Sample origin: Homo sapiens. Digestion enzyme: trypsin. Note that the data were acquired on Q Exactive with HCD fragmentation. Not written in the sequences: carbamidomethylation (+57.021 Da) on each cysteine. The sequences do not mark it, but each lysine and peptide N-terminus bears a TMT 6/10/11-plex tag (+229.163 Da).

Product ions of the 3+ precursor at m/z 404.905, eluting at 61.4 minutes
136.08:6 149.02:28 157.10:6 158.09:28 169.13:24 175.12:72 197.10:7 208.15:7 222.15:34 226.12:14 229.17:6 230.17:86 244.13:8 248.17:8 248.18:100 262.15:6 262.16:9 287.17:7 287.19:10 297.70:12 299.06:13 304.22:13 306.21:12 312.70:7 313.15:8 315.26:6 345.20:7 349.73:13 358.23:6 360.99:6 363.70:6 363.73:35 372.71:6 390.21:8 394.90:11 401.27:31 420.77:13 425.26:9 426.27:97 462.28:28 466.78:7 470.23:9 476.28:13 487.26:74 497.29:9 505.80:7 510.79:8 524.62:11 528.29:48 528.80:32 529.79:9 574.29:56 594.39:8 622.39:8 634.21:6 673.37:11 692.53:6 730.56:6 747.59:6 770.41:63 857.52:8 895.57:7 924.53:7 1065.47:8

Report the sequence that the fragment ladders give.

With a charge of 3+, the precursor at m/z 404.905 amounts to 1211.693 Da as a neutral molecule.

y fragments, read from the C-terminus, starting with one water and one proton (19.018):
y1 175.12: +156.10 = R
y2 262.15: +87.03 = S
y3 390.21: +128.06 = Q
y4 487.26: +97.05 = P
y5 574.29: +87.03 = S
y6 673.37: +99.08 = V
y7 770.41: +97.04 = P
From the last y ion up to MH+: 442.29 = possibly G + R, or N + V, after taking off the terminal +229.16 (order not shown)

Reading, N- to C-terminus: [442.29 Da]PVSPQSR (unresolved stretches are given as masses).

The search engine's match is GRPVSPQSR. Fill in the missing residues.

442.29 Da is (tmt)-GR, whose residues add up to 442.286.
The peptide's calculated mass is 1211.694 Da.

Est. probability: 99%
Ions assigned: {"426.27": "b(2)-17", "230.17": "intact tag", "487.26": "y(4)", "175.12": "y(1)", "770.41": "y(7)", "574.29": "y(5)", "363.73": "b(5)^2", "222.15": "b(2)^2", "158.09": "y(1)-17", "226.12": "int PQ", "476.28": "b(7)^2", "673.37": "y(6)", "287.19": "b(1)", "470.23": "y(4)-17", "262.16": "b(3)-17^2", "244.13": "y(4)^2", "622.39": "b(4)-17", "313.15": "int SPQ", "390.21": "y(3)", "510.79": "b(8)-18^2", "262.15": "y(2)"}